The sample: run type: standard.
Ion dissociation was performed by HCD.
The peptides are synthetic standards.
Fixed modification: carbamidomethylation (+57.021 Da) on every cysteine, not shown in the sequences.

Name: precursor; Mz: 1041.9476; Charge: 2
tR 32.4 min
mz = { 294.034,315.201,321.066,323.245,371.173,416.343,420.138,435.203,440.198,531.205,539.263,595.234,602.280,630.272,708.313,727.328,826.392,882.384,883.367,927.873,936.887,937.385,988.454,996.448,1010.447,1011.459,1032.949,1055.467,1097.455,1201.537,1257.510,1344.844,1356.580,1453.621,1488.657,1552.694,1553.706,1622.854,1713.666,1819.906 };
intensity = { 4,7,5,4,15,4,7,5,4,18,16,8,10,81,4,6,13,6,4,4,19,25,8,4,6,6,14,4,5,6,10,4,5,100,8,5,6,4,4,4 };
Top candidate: PICCVPVCSGASSLCCQK
Conf.: 99%
Also possible: none
Modifications: only the fixed ones; Chemical formula: C82H139N25O28S5; Intensity explained: 85%; Observed mass: 2081.881 Da; Residues whose order the peaks leave open: P1-I2, G10-A11, C16-K18
Fragment annotation:
int(CC)	321.066
b3	371.173
int(CCV)	420.138
y3	435.203
b4	531.205
y4	595.234
a5	602.280
b5	630.272
y5	708.313
b6	727.328
b7	826.392
y7	882.384
y16-H2O++	927.873
y16++	936.887
y16++ isotope	937.385
y9	1010.447
y9 isotope	1011.459
parent-H2O++	1032.949
b9-H2O	1055.467
y10	1097.455
b11	1201.537
y11	1257.510
y12	1356.580
y13	1453.621
b14	1488.657
y14	1552.694
y14 isotope	1553.706